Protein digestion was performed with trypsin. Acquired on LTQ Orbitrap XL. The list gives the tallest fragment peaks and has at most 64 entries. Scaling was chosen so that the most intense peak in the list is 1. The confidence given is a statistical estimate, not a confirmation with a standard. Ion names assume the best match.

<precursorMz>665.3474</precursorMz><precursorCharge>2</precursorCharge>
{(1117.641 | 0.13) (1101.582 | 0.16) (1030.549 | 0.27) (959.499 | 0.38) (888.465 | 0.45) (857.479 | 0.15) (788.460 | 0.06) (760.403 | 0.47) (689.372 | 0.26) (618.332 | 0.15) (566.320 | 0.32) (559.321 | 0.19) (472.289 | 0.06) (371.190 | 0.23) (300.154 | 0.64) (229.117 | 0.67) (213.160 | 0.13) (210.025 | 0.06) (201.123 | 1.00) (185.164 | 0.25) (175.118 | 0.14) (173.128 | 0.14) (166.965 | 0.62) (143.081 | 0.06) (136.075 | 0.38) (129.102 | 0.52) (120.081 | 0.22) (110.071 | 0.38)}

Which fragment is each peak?
175.118 y1 +R | 618.332 y5 | 689.372 y6 +A | 760.403 y7 +A | 888.465 y8 +Q | 959.499 y9 +A | 1030.549 y10 +A | 1101.582 y11 +A | 229.117 b2 +DI | 300.154 b3 +A | 371.190 b4 +A | 201.123 a2 | 143.081 internal AA

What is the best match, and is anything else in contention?
DIAAAQAAWAVSR (confident, 99%)

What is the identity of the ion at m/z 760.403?
The peak at m/z 760.403 is y7: the last 7 residues (AAWAVSR), charge 1+.

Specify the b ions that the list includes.
b2, b3 and b4.

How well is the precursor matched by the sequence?
Taking 665.3491 as the calculated m/z, the error equals -2.6 ppm.